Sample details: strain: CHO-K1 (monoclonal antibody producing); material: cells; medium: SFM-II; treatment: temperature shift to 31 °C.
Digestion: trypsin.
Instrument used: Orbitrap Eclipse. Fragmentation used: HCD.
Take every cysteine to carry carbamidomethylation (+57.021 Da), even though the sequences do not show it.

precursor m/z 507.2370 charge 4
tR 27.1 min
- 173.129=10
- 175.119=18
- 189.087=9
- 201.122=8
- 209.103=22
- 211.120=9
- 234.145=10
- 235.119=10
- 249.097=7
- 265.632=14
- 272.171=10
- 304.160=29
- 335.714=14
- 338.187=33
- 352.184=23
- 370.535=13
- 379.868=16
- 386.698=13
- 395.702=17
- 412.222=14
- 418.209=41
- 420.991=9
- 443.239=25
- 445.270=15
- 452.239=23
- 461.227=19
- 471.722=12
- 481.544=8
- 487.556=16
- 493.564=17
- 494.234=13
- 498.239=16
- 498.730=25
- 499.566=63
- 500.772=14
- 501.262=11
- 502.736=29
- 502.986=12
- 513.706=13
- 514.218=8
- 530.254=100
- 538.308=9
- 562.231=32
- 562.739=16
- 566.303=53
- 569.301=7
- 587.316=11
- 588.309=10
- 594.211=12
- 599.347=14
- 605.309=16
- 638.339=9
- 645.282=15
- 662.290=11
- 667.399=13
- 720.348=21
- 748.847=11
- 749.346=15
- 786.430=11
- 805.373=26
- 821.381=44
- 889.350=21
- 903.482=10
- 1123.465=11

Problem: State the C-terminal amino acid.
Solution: Arginine, i.e. R.

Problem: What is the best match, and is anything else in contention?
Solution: ARPSPGHSLPHDEDPEER (0.99)

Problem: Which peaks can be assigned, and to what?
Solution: 175.119 -> y(1), 304.160 -> y(2), 530.254 -> y(4), 265.632 -> y(4) 2+, 645.282 -> y(5), 889.350 -> y(7), 513.706 -> y(8) 2+, 1123.465 -> y(9), 562.231 -> y(9) 2+, 662.290 -> y(11) 2+, 487.556 -> y(12) 3+, 412.222 -> b(4), 566.303 -> b(6), 352.184 -> b(7) 2+, 395.702 -> b(8) 2+, 903.482 -> b(9), 452.239 -> b(9) 2+, 500.772 -> b(10) 2+, 569.301 -> b(11) 2+, 379.868 -> b(11) 3+, 418.209 -> b(12) 3+, 461.227 -> b(13) 3+, 748.847 -> b(14) 2+, 499.566 -> b(14) 3+, 211.120 -> b(2)-NH3, 386.698 -> b(8)-H2O 2+, 443.239 -> b(9)-H2O 2+, 538.308 -> a(6), 502.736 -> p-H2O 4+, 502.986 -> p-NH3 4+, 173.129 -> int(SL-CO), 201.122 -> int(SL), 235.119 -> int(PH), 594.211 -> int(PHDED), 749.346 -> b(14) 2+ M+1

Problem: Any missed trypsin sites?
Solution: No, none.

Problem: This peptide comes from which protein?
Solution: RNA polymerase II associated protein 1 (Rpap1, A0A8C2M462), residues 77 to 94 (not unique: other genes encoding it, 1).